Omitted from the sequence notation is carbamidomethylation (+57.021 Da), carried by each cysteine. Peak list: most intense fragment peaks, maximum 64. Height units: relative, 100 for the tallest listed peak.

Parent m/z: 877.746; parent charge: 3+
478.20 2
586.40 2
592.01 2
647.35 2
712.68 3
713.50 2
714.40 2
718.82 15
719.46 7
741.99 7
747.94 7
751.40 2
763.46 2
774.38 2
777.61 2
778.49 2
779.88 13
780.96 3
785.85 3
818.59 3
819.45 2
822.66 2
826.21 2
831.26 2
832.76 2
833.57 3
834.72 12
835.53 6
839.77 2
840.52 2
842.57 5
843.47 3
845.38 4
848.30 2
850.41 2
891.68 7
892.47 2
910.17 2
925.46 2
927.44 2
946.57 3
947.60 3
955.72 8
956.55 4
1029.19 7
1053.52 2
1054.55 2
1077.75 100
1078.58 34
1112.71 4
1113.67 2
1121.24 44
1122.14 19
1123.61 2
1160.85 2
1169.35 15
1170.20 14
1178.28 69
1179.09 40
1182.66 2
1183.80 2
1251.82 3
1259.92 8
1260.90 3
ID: IYNSPFQLNMLQEKECESLCK
Estimated probability: 99%
Modified residues: only the fixed ones
Formula: C113H179N29O37S3
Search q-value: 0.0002
Source protein: Transmembrane 9 superfamily member 1 (EMP70, P32802)
Location: 104-124
Order taken from the database: N9-Q12, E13-K14, E15-K21
Annotation:
478.20 2 b4
586.40 2 ?
592.01 2 ?
647.35 2 ?
712.68 3 ?
713.50 2 ?
714.40 2 ?
718.82 15 y17+++
719.46 7 ?
741.99 7 ?
747.94 7 ?
751.40 2 ?
763.46 2 ?
774.38 2 ?
777.61 2 ?
778.49 2 ?
779.88 13 y19-H2O+++
780.96 3 ?
785.85 3 ?
818.59 3 ?
819.45 2 ?
822.66 2 ?
826.21 2 ?
831.26 2 ?
832.76 2 ?
833.57 3 ?
834.72 12 y13++
835.53 6 ?
839.77 2 ?
840.52 2 ?
842.57 5 ?
843.47 3 ?
845.38 4 ?
848.30 2 ?
850.41 2 ?
891.68 7 y14++
892.47 2 ?
910.17 2 ?
925.46 2 y7
927.44 2 ?
946.57 3 ?
947.60 3 ?
955.72 8 y15++
956.55 4 ?
1029.19 7 y16++
1053.52 2 ?
1054.55 2 ?
1077.75 100 y17++
1078.58 34 ?
1112.71 4 ?
1113.67 2 ?
1121.24 44 y18++
1122.14 19 ?
1123.61 2 ?
1160.85 2 ?
1169.35 15 y19-H2O++ or y19-NH3++
1170.20 14 ?
1178.28 69 y19++
1179.09 40 ?
1182.66 2 y9
1183.80 2 ?
1251.82 3 ?
1259.92 8 y20++
1260.90 3 ?

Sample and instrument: Sampled organism(s): Saccharomyces cerevisiae. Cryogenic lysis, DSSO crosslinking, GFP-Trap pull-down with stringent urea washes, on-bead reduction, alkylation and trypsin digestion, desalting; nanoLC C18 reversed-phase on LTQ-Orbitrap Velos Pro, positive mode, DDA top-20 CID. The proteins had been digested by trypsin. Acquisition: CID on LTQ Orbitrap Velos. MS2 resolution: low (0.5 m/z tolerance).